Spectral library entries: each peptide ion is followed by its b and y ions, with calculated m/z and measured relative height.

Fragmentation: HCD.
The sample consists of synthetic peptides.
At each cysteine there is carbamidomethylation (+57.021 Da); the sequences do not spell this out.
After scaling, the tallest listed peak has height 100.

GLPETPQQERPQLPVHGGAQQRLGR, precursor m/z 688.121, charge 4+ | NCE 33
- 860.456 51 = y23 3+
- 828.106 35 = y22 3+
- 807.453 5 = y15 2+
- 786.412 2 = b14 2+
- 785.091 61 = y21 3+
- 751.409 100 = y20 3+
- 719.058 6 = y19 3+
- 676.372 4 = y18 3+
- 641.334 25 = b18 3+
- 638.355 8 = y12 2+
- 633.685 4 = y17 3+
- 589.829 3 = y11 2+
- 540.294 4 = y10 2+
- 268.166 2 = b3
- 175.119 6 = y1
- 171.113 5 = b2

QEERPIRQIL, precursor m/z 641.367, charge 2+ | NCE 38
- 739.482 100 = y6
- 640.305 39 = b5
- 575.820 27 = b9 2+
- 512.817 71 = y8 2+
- 455.249 52 = b7 2+
- 448.295 40 = y7 2+
- 258.108 11 = b2
- 132.102 61 = y1

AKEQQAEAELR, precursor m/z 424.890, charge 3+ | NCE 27
- 944.480 1 = y8
- 856.416 1 = b8
- 816.421 1 = y7
- 785.379 4 = b7
- 688.362 28 = y6
- 656.336 12 = b6
- 617.325 80 = y5
- 601.312 9 = y10 2+
- 585.299 14 = b5
- 537.265 1 = y9 2+
- 493.233 1 = b9 2+
- 488.283 100 = y4
- 457.241 11 = b4
- 428.712 1 = b8 2+
- 417.246 32 = y3
- 408.714 1 = y7 2+
- 393.193 1 = b7 2+
- 344.685 1 = y6 2+
- 329.182 5 = b3
- 328.672 5 = b6 2+
- 293.153 11 = b5 2+
- 288.203 43 = y2
- 244.645 5 = y4 2+
- 229.124 4 = b4 2+
- 209.126 2 = y3 2+
- 200.139 10 = b2
- 175.119 16 = y1